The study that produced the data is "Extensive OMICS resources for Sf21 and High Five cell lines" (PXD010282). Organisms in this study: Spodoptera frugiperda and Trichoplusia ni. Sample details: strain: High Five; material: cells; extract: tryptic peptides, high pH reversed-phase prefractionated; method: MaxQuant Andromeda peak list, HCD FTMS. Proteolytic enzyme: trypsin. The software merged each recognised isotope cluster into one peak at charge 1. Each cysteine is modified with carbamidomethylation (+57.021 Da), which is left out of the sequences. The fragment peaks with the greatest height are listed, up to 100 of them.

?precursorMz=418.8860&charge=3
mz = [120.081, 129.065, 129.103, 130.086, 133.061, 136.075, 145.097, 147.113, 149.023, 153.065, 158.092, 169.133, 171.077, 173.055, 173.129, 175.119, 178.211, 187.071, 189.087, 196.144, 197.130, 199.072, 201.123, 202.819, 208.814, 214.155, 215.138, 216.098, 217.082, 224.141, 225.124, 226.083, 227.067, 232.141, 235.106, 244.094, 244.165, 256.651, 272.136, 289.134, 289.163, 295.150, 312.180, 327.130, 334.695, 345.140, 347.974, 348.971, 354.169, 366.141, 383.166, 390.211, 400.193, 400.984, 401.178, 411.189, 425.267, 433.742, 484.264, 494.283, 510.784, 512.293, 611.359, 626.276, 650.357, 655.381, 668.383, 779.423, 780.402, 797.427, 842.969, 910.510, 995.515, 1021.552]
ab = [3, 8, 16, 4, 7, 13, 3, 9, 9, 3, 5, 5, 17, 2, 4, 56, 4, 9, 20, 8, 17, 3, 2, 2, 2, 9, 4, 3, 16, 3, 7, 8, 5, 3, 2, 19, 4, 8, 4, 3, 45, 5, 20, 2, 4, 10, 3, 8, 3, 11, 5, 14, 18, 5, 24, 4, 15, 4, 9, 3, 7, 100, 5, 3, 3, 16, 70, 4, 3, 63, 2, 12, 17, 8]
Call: TDQLEGVSLHR
Assignment confidence: 0.99
Modified residues: none | Chemical formula: C52H87N17O19 | Calculated mass: 1253.6364 Da | Error: -0.2 ppm | Matched intensity: 55% | Bond coverage: 8 of 10 | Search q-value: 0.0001 | Source protein: polo kinase (LOC113492842, A0A7E5VDH5) | Protein positions: 297-307 | Organism: Trichoplusia ni
Fragment annotation: 175.119 [y1+]; 312.180 [y2+]; 512.293 [y4+]; 256.651 [y4++]; 611.359 [y5+]; 668.383 [y6+]; 334.695 [y6++]; 797.427 [y7+]; 910.510 [y8+]; 217.082 [b2+]; 345.140 [b3+]; 158.092 [y1-NH3+]; 295.150 [y2-NH3+]; 494.283 [y4-H2O+]; 780.402 [y7-NH3+]; 390.211 [y7-H2O++]; 510.784 [y9-H2O++]; 199.072 [b2-H2O+]; 327.130 [b3-H2O+]; 626.276 [b6-H2O+]; 189.087 [a2+]; 173.129 [internal SL-CO]; 187.071 [internal EG]; 201.123 [internal SL]; 216.098 [internal DQ-CO]; 244.094 [internal DQ]